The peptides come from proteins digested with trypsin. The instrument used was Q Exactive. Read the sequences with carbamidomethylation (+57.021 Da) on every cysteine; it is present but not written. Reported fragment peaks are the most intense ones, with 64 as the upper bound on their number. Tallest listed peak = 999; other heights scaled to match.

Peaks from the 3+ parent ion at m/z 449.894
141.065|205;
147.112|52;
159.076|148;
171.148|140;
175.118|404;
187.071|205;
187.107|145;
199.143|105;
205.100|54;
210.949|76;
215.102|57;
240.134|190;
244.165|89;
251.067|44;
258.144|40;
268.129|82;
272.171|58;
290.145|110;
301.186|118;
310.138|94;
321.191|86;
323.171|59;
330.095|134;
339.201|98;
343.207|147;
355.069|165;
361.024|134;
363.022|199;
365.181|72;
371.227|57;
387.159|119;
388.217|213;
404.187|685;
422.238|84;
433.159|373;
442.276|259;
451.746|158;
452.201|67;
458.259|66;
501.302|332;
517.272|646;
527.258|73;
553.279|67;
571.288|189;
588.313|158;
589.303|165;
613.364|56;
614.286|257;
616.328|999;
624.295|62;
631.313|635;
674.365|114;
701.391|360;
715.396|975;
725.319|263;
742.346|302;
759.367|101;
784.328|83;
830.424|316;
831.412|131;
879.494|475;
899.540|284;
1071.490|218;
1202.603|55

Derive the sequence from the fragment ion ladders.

In neutral form, the 3+ precursor at m/z 449.894 has a mass of 1346.660 Da.

Reading from the C-terminal end, the y series starts at water plus a proton (19.018):
y1 175.118: +156.100 = R
y2 290.145: +115.027 = D
y3 404.187: +114.042 = N
y4 517.272: +113.085 = L/I
y5 631.313: +114.041 = N
y6 759.367: +128.054 = Q
Delta (MH+ - last y): 588.30 = a gap that this step does not resolve

Here is the b series, read from the N-terminus and starting from a proton (1.007):
b2 258.144: +257.137 = a mass that would fit E + K, or R + T
b4 458.259: +200.115 = a mass that would fit L/I + S, or T + V
b5 589.303: +131.044 = M

Reading, N- to C-terminus: <gap 257.137><gap 200.115>MQNLNDR (unresolved stretches are given as masses). Mass does not tell L from I, so L stands for either.

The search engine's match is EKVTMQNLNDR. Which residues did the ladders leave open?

EK accounts for the 257.137 gap (calc. 257.138).
VT accounts for the 200.115 gap (calc. 200.116).
The peptide's calculated mass is 1346.661 Da.

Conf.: 99%
Peak identities:
404.187 → y3
517.272 → y4
631.313 → y5
175.118 → y1
742.346 → y6-NH3
614.286 → y5-NH3
240.134 → b2-H2O
571.288 → b5-H2O
589.303 → b5
387.159 → y3-NH3
290.145 → y2
759.367 → y6
339.201 → b3-H2O
458.259 → b4
258.144 → b2